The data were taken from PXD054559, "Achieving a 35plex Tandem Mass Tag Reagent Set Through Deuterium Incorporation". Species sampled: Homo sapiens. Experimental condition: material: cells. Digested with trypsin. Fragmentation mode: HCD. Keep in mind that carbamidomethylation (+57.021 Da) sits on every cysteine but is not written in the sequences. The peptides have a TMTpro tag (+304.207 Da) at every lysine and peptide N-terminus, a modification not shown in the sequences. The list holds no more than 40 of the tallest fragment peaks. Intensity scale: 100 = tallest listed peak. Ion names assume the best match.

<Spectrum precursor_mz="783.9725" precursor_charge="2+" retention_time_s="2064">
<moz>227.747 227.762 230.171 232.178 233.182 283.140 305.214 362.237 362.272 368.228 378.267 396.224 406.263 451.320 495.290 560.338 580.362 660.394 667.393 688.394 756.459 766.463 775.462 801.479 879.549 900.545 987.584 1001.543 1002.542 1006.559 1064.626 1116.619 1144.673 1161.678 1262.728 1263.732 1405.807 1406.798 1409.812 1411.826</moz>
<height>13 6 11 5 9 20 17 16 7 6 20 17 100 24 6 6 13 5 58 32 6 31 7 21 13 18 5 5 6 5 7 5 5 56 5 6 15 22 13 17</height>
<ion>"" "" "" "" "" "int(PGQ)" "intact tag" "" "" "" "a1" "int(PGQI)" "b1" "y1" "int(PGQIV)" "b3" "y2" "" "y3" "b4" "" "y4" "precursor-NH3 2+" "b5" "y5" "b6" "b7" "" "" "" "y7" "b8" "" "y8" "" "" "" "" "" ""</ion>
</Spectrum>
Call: TPGQIVSEK [confident, 99%]
Molecular formula: C57[13C]14H121N13[15N]4O21; Calculated mass: 1565.9274 Da; Explained intensity: 72%; Bond coverage: 8 of 8; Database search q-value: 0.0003; From protein: Glutamyl-tRNA(Gln) amidotransferase subunit B, mitochondrial (GATB, O75879); Position in protein: 482-490; Taxon: Homo sapiens